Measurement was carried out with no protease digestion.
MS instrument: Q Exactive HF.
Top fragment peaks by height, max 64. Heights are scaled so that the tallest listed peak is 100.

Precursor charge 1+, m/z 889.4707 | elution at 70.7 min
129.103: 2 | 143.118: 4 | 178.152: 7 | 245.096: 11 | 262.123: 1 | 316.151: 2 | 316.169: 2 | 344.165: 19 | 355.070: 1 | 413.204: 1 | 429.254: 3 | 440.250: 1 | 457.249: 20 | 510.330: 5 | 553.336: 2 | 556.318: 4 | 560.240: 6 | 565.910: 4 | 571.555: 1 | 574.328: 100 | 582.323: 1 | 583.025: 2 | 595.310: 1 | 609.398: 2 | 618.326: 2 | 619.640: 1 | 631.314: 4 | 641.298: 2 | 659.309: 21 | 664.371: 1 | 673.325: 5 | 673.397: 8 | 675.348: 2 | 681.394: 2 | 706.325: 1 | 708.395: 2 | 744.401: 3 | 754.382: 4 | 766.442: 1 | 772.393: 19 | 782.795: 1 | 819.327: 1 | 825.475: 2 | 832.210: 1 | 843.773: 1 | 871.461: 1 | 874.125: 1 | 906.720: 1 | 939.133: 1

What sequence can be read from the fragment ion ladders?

Precursor record: m/z 889.4707 | charge 1+ | neutral mass 888.463 Da.

b ladder, read from the N-terminal end, beginning with a proton (1.007):
b 316.151: +315.144 = a stretch that the mass alone does not identify
b 413.204: +97.053 = P
b 560.240: +147.036 = M(+15.99)
b 659.309: +99.069 = V
b 772.393: +113.084 = L/I
From the last b ion to the whole peptide (MH+, less water): 99.07 = V

Together the steps give {315.144}PM(ox)VLV, with each open stretch written as its mass. L is written for L/I.

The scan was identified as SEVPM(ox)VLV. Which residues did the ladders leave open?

- SEV: calculated 315.143, observed 315.144
The peptide's calculated mass is 888.463 Da.

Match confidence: secure, 99%
Peak annotations: 245.096 internal-PM(ox), 316.151 b3, 344.165 internal-VPM(ox), 413.204 b4, 457.249 internal-PM(ox)VL, 510.330 y5-CH4SO, 560.240 b5, 574.328 y5, 595.310 b6-CH4SO, 609.398 y6-CH4SO, 631.314 a6, 641.298 b6-H2O, 659.309 b6, 673.397 y6, 708.395 b7-CH4SO, 744.401 a7, 754.382 b7-H2O, 772.393 b7, 825.475 p-CH4SO, 871.461 p-H2O